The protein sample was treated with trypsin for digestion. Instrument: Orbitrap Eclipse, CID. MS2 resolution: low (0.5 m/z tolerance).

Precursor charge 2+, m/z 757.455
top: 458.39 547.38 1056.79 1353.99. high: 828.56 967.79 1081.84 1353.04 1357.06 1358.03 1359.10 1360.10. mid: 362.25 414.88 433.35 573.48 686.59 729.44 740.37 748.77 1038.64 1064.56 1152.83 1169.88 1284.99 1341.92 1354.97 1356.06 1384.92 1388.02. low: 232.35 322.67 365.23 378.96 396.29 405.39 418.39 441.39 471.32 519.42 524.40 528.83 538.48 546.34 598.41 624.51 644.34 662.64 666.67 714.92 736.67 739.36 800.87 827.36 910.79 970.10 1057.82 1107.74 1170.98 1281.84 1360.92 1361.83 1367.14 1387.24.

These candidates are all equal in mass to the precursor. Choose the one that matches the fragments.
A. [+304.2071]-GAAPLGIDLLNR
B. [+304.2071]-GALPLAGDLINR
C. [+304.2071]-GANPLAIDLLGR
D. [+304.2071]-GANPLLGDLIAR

Final answer: C, [+304.2071]-GANPLAIDLLGR.

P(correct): 99%
Identified fragments: {"458.39": "y4", "1056.79": "b8", "547.38": "b3", "967.79": "y9", "1081.84": "y10", "828.56": "b6", "686.59": "y6", "748.77": "precursor-H2O²⁺", "573.48": "y5", "1152.83": "y11", "433.35": "b2", "362.25": "b1", "729.44": "a5", "1038.64": "b8-H2O", "1169.88": "b9", "405.39": "a2", "1170.98": "b9 13C", "441.39": "y4-NH3", "644.34": "b4", "1057.82": "b8 13C", "519.42": "a3", "232.35": "y2"}